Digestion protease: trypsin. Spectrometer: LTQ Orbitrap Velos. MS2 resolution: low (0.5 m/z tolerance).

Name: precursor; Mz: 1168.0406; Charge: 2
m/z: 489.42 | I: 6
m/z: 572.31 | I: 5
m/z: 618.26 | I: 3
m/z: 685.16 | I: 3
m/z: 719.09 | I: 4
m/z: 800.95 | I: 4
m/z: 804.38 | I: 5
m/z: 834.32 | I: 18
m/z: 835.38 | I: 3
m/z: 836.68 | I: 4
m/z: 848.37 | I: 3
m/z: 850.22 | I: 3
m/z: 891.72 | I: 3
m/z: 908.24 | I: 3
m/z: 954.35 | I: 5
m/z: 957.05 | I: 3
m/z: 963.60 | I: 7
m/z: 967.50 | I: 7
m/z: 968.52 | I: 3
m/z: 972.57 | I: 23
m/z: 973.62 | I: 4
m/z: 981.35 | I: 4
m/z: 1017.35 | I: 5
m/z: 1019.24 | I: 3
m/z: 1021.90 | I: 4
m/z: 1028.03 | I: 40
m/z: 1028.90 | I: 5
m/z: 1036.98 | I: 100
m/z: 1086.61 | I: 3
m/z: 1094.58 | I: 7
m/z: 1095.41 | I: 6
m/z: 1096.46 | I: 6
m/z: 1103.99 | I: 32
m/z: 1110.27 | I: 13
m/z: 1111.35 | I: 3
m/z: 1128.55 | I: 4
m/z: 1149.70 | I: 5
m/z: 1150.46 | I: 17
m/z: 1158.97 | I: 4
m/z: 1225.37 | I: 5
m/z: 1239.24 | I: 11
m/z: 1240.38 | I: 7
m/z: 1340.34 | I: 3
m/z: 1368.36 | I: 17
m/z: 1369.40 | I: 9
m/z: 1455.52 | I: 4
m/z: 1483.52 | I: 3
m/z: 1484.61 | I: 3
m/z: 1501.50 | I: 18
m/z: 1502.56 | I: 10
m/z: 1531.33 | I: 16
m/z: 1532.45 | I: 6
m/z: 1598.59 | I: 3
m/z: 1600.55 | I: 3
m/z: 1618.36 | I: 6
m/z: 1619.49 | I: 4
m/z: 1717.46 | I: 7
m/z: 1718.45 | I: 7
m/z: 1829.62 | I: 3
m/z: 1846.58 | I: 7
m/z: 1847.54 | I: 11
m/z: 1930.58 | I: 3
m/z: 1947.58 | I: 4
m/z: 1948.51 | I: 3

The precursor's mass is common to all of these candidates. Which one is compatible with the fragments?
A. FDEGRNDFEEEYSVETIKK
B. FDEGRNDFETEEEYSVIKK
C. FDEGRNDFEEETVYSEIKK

A: FDEGRNDFEEEYSVETIKK.

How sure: firm
Peak labels: {"618.26": "y5", "719.09": "b6", "804.38": "y7", "834.32": "b7", "835.38": "b7 13C", "967.50": "y8", "968.52": "y8 13C", "972.57": "y16^2+", "981.35": "b8", "1028.03": "y17-H2O^2+", "1036.98": "y17^2+", "1110.27": "b9", "1111.35": "b9 13C", "1158.97": "p-H2O^2+", "1225.37": "y10", "1239.24": "b10", "1240.38": "b10 13C", "1340.34": "a11", "1368.36": "b11", "1369.40": "b11 13C", "1483.52": "y12-H2O", "1501.50": "y12", "1502.56": "y12 13C", "1531.33": "b12", "1532.45": "b12 13C", "1598.59": "y13-H2O", "1600.55": "b13-H2O", "1618.36": "b13", "1619.49": "b13 13C", "1717.46": "b14", "1718.45": "b14 13C", "1829.62": "b15-NH3", "1846.58": "b15", "1930.58": "b16-NH3", "1947.58": "b16", "1948.51": "b16 13C"}